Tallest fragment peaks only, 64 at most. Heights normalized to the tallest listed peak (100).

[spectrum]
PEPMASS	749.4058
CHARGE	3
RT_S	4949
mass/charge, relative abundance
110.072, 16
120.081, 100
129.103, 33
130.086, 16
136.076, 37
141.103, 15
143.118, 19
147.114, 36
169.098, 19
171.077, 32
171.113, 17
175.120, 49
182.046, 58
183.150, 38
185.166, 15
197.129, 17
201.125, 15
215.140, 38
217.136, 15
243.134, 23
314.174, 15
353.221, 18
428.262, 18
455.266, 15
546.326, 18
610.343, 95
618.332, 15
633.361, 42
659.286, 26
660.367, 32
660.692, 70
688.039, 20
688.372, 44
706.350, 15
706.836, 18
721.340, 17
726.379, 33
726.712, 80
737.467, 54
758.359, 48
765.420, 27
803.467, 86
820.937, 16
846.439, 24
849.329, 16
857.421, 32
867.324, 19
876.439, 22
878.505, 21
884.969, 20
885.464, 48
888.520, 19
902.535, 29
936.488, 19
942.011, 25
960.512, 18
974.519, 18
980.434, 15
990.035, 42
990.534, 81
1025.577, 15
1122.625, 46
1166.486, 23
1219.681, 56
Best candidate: LESDVDVVVAPPFLYIDQVK - 0.70; LESDVDVVVAPPFIYIDQVK - 0.30
Measured neutral mass: 2245.196 Da
Fragment matches for the leading candidate: 120.081 F immonium, 610.343 y10^2+, 1219.681 y10, 758.359 b7, 1122.625 y9, 215.140 a2, 136.076 Y immonium, 147.114 y1, 129.103 y1-H2O, 857.421 b8, 765.420 y6, 659.286 b6, 243.134 b2, 878.505 y7, 130.086 y1-NH3, 455.266 int(PPFL), 1025.577 y8, 618.332 int(PPFLY), 314.174 int(VDV)

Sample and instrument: Protease for the digest: trypsin. Fragmentation type: HCD.